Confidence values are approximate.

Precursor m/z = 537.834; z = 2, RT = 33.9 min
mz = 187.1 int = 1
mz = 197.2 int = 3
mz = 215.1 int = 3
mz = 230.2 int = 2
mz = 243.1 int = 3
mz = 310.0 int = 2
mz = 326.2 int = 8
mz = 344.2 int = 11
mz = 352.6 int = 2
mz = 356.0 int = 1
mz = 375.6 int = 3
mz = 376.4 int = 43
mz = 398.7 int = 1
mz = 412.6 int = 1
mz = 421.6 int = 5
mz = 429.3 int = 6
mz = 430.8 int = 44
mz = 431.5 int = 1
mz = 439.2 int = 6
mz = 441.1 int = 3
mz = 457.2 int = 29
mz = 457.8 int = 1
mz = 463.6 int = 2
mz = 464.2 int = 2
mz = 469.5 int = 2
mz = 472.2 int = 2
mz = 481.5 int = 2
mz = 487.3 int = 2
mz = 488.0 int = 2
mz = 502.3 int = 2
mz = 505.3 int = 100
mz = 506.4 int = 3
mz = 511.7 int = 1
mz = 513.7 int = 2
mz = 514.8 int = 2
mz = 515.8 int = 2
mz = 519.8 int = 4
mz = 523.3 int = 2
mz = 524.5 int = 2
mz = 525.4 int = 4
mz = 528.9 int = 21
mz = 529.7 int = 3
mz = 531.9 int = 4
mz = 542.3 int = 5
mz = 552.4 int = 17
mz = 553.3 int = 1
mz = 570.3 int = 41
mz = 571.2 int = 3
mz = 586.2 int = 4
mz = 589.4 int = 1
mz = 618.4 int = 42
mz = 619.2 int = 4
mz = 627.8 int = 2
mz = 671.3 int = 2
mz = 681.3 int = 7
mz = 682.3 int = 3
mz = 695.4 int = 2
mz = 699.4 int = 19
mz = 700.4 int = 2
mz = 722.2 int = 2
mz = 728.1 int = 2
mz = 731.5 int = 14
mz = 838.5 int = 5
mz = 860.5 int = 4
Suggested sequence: LTELLEK(tmt) [near certain, 99%]
Elemental formula: C46[13C]4H88N9[15N]O15
Calculated monoisotopic mass: 1073.6535 Da
Cleavages seen: 5 of 6
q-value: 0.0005
Residues whose order the peaks leave open: L1-T2
Marked peaks: 376.4 y1 | 505.3 y2 | 618.4 y3 | 731.5 y4 | 860.5 y5 | 430.8 y5²⁺ | 215.1 b2 | 344.2 b3 | 457.2 b4 | 570.3 b5 | 699.4 b6 | 487.3 y2-H2O | 197.2 b2-H2O | 326.2 b3-H2O | 439.2 b4-H2O | 552.4 b5-H2O | 681.3 b6-H2O | 542.3 a5 | 528.9 precursor-H2O²⁺ | 506.4 y2 13C | 553.3 b5-H2O 13C | 571.2 b5 13C | 619.2 y3 13C | 682.3 b6-H2O 13C | 700.4 b6 13C

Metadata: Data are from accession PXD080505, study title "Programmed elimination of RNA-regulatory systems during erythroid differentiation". Species in the dataset: Homo sapiens and Mus musculus. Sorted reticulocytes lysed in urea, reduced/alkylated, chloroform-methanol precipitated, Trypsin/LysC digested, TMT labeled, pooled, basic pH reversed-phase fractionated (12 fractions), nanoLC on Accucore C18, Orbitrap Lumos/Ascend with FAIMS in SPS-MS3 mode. Sample details: material: sorted blood reticulocytes; method: TMT multiplexed, SPS-MS3 with FAIMS; fraction: BPRP fraction 02. The protein sample was treated with trypsin for digestion. Fragmentation type: CID. Fragments were measured at unit resolution, so match them within 0.5 m/z.